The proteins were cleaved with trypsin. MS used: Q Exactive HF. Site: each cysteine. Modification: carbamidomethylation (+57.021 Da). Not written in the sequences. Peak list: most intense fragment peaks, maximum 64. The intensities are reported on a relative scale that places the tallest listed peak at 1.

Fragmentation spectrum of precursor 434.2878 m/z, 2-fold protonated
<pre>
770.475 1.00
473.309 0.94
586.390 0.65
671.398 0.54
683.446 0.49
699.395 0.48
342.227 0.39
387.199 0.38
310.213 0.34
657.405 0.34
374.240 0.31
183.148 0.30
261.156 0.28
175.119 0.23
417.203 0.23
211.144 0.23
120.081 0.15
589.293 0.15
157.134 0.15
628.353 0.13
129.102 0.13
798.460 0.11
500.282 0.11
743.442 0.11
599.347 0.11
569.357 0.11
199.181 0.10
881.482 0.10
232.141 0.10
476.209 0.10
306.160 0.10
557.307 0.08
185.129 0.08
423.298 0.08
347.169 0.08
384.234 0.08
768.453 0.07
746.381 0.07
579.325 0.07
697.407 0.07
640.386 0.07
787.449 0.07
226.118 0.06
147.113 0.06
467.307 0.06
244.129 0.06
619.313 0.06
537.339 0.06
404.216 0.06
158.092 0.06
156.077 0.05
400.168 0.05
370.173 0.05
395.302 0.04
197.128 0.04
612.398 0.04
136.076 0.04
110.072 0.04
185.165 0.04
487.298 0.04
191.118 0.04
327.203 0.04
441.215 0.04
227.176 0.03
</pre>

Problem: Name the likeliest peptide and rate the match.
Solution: LAPIVINK - firm, 99%

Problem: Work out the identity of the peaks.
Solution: 147.113 [y1], 261.156 [y2], 374.240 [y3], 473.309 [y4], 586.390 [y5], 683.446 [y6], 342.227 [y6²⁺], 185.129 [b2], 129.102 [y1-H2O], 244.129 [y2-NH3], 157.134 [a2], 310.213 [internal PIV], 327.203 [internal VIN], 423.298 [internal PIVI], 537.339 [internal PIVIN]

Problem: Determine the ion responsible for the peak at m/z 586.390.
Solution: m/z 586.390 represents y5, namely the last 5 residues (IVINK), charge 1+.

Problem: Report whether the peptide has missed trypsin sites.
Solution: No missed sites.

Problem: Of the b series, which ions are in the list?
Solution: b2.

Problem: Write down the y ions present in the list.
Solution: y1, y2, y3, y4, y5 and y6.